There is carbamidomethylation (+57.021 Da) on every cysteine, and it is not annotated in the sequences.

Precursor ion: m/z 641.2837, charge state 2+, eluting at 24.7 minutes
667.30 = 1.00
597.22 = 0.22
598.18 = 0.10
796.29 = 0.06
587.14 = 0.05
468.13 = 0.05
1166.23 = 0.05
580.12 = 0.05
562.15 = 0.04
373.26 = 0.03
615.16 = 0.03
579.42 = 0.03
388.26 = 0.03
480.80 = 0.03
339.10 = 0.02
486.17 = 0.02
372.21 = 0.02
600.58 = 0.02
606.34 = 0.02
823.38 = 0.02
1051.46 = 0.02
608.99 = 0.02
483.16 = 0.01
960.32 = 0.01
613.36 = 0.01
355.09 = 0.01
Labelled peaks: 667.30 y7, 796.29 y8, 486.17 b4, 615.16 b5, 1051.46 b10, 339.10 b3-H2O, 468.13 b4-H2O, 597.22 b5-H2O, 587.14 a5
Ranked matches:
#1 LNEEEPPGGQDP - 0.90
Modified residues: none | Elemental formula: C53H80N14O23 | Calculated mass: 1280.5521 Da | Bond coverage: 3 of 11 | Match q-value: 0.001 | Neutral mass: 1280.553 Da | Peptide ends: one end was not made by the enzyme | Residues whose order the peaks leave open: L1-E4, P6-Q10, D11-P12

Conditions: organism=Homo sapiens. Conditions of this sample: material: gel band from GST pull-down; extract: in-gel tryptic digest of silver-stained SDS-PAGE band. Digestion was done with trypsin. Acquisition: CID on LTQ FT Ultra. Low-resolution MS/MS; allow 0.5 m/z on fragment masses.